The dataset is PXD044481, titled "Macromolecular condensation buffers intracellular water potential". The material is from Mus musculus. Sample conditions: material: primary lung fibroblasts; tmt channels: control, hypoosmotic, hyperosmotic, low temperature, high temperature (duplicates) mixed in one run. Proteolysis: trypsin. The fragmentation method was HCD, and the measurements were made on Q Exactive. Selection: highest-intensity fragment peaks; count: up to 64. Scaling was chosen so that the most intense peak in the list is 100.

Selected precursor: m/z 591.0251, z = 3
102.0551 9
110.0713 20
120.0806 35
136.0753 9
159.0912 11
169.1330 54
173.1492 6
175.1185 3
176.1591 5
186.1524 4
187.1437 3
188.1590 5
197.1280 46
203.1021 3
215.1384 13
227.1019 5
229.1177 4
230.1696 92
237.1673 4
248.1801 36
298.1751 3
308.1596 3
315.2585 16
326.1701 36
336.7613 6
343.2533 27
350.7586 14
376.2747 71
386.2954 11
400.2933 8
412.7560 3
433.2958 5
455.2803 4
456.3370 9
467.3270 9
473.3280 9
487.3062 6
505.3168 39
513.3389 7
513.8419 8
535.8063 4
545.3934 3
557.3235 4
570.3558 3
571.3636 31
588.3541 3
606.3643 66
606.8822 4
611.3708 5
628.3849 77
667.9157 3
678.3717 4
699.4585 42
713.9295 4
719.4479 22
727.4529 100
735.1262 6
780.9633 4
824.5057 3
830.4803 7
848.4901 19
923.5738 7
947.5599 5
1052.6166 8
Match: (+229.16)-IIDGVPVEITEK(+229.16), probability 99%
Modified residues: a TMT 6/10/11-plex tag on the N-terminus and a TMT 6/10/11-plex tag on K12 | Calculated monoisotopic mass: 1770.0544 Da | Mass error: -0.6 ppm | Bond coverage: 11 of 11 | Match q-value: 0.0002 | From protein: Periostin (Postn, Q62009) | Organism: Mus musculus | Order not fixed by the main ion series: none
Interpreted peaks: 102.06 imm(E); 169.13 int. VP-CO; 187.14 int. IT-CO; 197.13 int. VP; 215.14 int. IT; 229.12 int. ID; 230.17 intact tag; 308.16 int. PVE-H2O; 315.26 a1; 326.17 int. PVE; 343.25 b1; 376.27 y1; 456.34 b2; 487.31 y2-H2O; 505.32 y2; 571.36 b3; 588.35 y3-H2O; 606.36 y3; 628.38 b4; 699.46 a5; 719.45 y4; 727.45 b5; 824.51 b6; 830.48 y5-H2O; 848.49 y5; 923.57 b7; 947.56 y6; 1052.62 b8